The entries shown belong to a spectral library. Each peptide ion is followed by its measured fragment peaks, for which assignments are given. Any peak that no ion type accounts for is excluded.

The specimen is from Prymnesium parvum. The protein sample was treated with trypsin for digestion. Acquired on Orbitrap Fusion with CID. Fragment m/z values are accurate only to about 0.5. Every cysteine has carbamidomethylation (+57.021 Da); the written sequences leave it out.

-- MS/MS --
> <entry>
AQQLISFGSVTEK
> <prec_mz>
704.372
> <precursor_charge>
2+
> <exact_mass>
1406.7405
854.46 ; intensité 100 "y8"
695.86 ; intensité 61 "parent-H2O^2"
554.35 ; intensité 60 "b5"
620.35 ; intensité 46 "y6"
967.53 ; intensité 41 "y9"
767.44 ; intensité 37 "y7"
855.44 ; intensité 35 "y8 iso1"
441.28 ; intensité 30 "b4"
1208.65 ; intensité 30 "y11"
377.25 ; intensité 27 "y3"
1080.63 ; intensité 24 "y10"
563.30 ; intensité 20 "y5"
328.18 ; intensité 19 "b3"
641.39 ; intensité 18 "b6"
1209.62 ; intensité 16 "y11 iso1"
604.80 ; intensité 16 "y11^2"
788.47 ; intensité 13 "b7"
555.28 ; intensité 12 "b5 iso1"
621.37 ; intensité 12 "y6 iso1"
968.58 ; intensité 11 "y9 iso1"
537.33 ; intensité 11 "b5-NH3"
845.58 ; intensité 10 "b8"
1013.59 ; intensité 10 "b10-H2O"
1081.67 ; intensité 10 "y10 iso1"
526.33 ; intensité 9 "a5"
771.43 ; intensité 9 "b7-NH3"
623.33 ; intensité 8 "b6-H2O"
1031.54 ; intensité 8 "b10"
476.25 ; intensité 6 "y4"
1032.50 ; intensité 6 "b10 iso1"
1261.61 ; intensité 6 "b12"
595.83 ; intensité 6 "y11-H2O^2"
Reliability: 99%

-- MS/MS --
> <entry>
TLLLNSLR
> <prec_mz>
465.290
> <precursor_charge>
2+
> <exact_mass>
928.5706
715.53 ; intensité 100 "y6"
456.35 ; intensité 85 "parent-H2O^2"
187.14 ; intensité 45 "a2"
215.14 ; intensité 43 "b2"
602.41 ; intensité 37 "y5"
489.33 ; intensité 25 "y4"
328.26 ; intensité 21 "b3"
441.33 ; intensité 13 "b4"
358.20 ; intensité 11 "y3-NH3 or y6^2"
375.26 ; intensité 6 "y3"
288.27 ; intensité 4 "y2"
423.35 ; intensité 4 "b4-H2O"
175.16 ; intensité 3 "y1"
555.35 ; intensité 2 "b5"
Reliability: 99%

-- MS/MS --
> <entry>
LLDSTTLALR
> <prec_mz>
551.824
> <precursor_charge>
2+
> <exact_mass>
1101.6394
876.48 ; intensité 100 "y8"
877.49 ; intensité 43 "y8 iso1"
227.20 ; intensité 41 "b2"
199.21 ; intensité 31 "a2"
542.78 ; intensité 30 "parent-H2O^2"
573.41 ; intensité 24 "y5"
359.27 ; intensité 24 "y3"
530.33 ; intensité 19 "b5"
342.27 ; intensité 18 "b3"
761.51 ; intensité 18 "y7"
288.21 ; intensité 16 "y2"
472.36 ; intensité 16 "y4"
674.40 ; intensité 12 "y6"
762.50 ; intensité 11 "y7 iso1"
815.50 ; intensité 10 "b8"
438.68 ; intensité 9 "y8^2"
429.29 ; intensité 9 "b4"
175.17 ; intensité 7 "y1"
574.42 ; intensité 7 "y5 iso1"
928.57 ; intensité 6 "b9"
726.34 ; intensité 6 "b7-H2O"
631.27 ; intensité 6 "b6"
675.43 ; intensité 6 "y6 iso1"
473.22 ; intensité 4 "y4 iso1"
858.44 ; intensité 4 "y8-H2O"
360.22 ; intensité 4 "y3 iso1"
512.22 ; intensité 3 "b5-H2O"
613.42 ; intensité 3 "b6-H2O"
632.32 ; intensité 3 "b6 iso1"
989.53 ; intensité 3 "y9"
Reliability: 99%

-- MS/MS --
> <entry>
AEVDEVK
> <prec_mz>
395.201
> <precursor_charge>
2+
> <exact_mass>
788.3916
589.40 ; intensité 100 "y5"
386.25 ; intensité 90 "parent-H2O^2"
201.11 ; intensité 51 "b2"
173.12 ; intensité 25 "a2"
246.20 ; intensité 20 "y2"
490.27 ; intensité 19 "y4"
129.15 ; intensité 16 "y1-H2O"
544.32 ; intensité 7 "b5"
300.14 ; intensité 7 "b3"
183.19 ; intensité 4 "b2-H2O"
375.21 ; intensité 4 "y3"
643.33 ; intensité 4 "b6"
272.22 ; intensité 3 "a3"
147.12 ; intensité 3 "y1"
718.35 ; intensité 3 "y6"
Reliability: 99%

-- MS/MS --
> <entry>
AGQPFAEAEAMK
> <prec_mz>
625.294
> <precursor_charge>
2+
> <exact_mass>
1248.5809
993.51 ; intensité 100 "y9"
616.34 ; intensité 35 "parent-H2O^2"
257.10 ; intensité 17 "b3"
497.21 ; intensité 14 "y9^2"
561.13 ; intensité 10 "y10^2"
683.44 ; intensité 7 "b7-H2O"
678.16 ; intensité 6 "y6"
549.20 ; intensité 5 "y5"
749.36 ; intensité 5 "y7"
572.28 ; intensité 5 "b6"
349.25 ; intensité 4 "y3"
354.19 ; intensité 3 "b4"
901.35 ; intensité 3 "b9"
Reliability: 99%